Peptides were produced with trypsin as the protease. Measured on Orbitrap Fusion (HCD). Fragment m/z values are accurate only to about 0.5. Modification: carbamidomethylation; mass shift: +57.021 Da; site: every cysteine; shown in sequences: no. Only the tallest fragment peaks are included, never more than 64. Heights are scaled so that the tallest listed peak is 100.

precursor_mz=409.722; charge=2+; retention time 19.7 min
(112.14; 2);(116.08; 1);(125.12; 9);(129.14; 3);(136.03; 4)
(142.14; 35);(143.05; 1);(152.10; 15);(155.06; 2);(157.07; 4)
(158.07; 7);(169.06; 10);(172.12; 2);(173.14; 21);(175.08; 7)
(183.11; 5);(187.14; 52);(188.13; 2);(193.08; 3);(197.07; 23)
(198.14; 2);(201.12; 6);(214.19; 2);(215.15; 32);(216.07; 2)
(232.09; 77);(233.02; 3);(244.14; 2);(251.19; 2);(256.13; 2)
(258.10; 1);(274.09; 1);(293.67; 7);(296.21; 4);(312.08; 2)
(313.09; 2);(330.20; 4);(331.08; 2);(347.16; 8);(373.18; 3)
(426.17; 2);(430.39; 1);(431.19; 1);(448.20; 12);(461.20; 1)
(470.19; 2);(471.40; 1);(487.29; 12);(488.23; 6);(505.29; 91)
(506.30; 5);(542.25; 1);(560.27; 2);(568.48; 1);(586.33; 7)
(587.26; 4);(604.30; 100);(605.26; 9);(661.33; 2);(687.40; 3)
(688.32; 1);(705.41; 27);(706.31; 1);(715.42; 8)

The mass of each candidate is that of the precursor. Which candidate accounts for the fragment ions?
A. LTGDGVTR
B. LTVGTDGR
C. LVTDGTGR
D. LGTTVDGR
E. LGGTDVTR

Choice B (LTVGTDGR). b and y ions matched to peaks: 5 for A, 9 for B, 5 for C, 7 for D and 3 for E.

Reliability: 0.99
Fragment assignments:
175.08 y1 +R
232.09 y2 +G
347.16 y3 +D
448.20 y4 +T
505.29 y5 +G
604.30 y6 +V
705.41 y7 +T
215.15 b2 +LT
157.07 y1-18
158.07 y1-17
330.20 y3-17
487.29 y5-18
586.33 y6-18
687.40 y7-18
197.07 b2-18
296.21 b3-18
187.14 a2
506.30 y5 iso1
605.26 y6 iso1
706.31 y7 iso1